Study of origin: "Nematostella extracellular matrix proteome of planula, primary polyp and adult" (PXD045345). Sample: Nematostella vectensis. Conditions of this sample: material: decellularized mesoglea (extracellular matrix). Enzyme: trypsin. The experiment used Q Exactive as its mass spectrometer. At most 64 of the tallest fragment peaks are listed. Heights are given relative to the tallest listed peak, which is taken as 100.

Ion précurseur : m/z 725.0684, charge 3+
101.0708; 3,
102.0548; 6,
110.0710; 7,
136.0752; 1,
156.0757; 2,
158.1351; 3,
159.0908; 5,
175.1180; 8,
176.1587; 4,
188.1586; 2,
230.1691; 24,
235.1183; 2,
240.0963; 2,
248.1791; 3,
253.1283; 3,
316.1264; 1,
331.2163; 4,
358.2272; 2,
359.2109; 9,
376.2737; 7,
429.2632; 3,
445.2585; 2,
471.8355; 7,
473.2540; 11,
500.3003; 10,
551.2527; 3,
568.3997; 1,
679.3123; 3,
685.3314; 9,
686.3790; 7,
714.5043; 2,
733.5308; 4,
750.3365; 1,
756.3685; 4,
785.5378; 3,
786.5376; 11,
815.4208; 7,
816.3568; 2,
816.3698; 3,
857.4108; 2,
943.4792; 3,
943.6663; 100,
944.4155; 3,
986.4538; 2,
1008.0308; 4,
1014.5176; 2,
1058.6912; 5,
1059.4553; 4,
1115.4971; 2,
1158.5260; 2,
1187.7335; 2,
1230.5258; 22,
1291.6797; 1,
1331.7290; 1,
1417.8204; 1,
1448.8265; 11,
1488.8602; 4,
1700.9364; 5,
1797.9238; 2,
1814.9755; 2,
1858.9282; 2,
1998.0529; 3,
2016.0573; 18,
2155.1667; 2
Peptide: (tmt)-ENPDATEEDPLK(tmt)K(tmt)
P(correct): 99%
Modified residues: a TMT 6/10/11-plex tag on the N-terminus, a TMT 6/10/11-plex tag on K12 and a TMT 6/10/11-plex tag on K13 | Formula: C86[13C]12H160N19[15N]3O32 | Calculated mass: 2172.1883 Da | Share of listed intensity explained: 58%
Fragment annotation:
* 376.2737 = y1
* 733.5308 = y2
* 943.6663 = y4
* 1058.6912 = y5
* 1187.7335 = y6
* 1417.8204 = y8
* 1488.8602 = y9
* 1700.9364 = y11
* 1814.9755 = y12
* 359.2109 = b1
* 473.2540 = b2
* 685.3314 = b4
* 756.3685 = b5
* 857.4108 = b6
* 986.4538 = b7
* 1115.4971 = b8
* 1230.5258 = b9
* 1797.9238 = b12
* 331.2163 = a1
* 445.2585 = a2
* 568.3997 = internal-PLK(tmt)
* 102.0548 = E immonium
* 230.1691 = whole tag